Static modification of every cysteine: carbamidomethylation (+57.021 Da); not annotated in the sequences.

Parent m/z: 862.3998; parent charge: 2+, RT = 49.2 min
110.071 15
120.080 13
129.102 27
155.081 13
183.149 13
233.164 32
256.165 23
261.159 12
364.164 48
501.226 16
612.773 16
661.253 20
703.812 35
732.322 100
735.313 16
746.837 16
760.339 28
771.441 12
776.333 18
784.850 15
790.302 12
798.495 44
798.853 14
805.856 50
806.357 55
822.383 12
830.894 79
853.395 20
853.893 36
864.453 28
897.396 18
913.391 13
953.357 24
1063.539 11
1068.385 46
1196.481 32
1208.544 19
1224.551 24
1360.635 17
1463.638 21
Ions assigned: 364.164 [y3], 501.226 [y4], 661.253 [y5], 790.302 [y6], 953.357 [y7], 1068.385 [y8], 1196.481 [y9], 703.812 [y11++], 1463.638 [y12], 732.322 [y12++], 805.856 [y13++], 261.159 [b2], 771.441 [b7], 1063.539 [b9], 1360.635 [b11], 129.102 [y1-H2O], 233.164 [a2], 853.395 [precursor-H2O++], 853.893 [precursor-NH3++], 155.081 [GP internal], 110.071 [immonium H], 120.080 [immonium F], 806.357 [y13++ M+1]
ID: IFGPIKDYECHCGK
Conf.: 99%
PTMs: only the fixed ones
Elemental formula: C76H114N20O22S2
Calculated mass: 1722.7858 Da
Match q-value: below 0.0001
Observed mass: 1722.785 Da
Likely co-fragmented peptide: GVVM[Oxidation]NPVDHPMGGGEGR (2+, m/z 862.89): 256.165 [b3], 760.339 [y8], 897.396 [y9], 1208.544 [y12]

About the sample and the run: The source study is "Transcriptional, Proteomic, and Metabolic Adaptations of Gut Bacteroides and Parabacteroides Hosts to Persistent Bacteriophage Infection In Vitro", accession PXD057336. For digestion, trypsin was used. Recorded with HCD fragmentation (instrument: Orbitrap Exploris 480).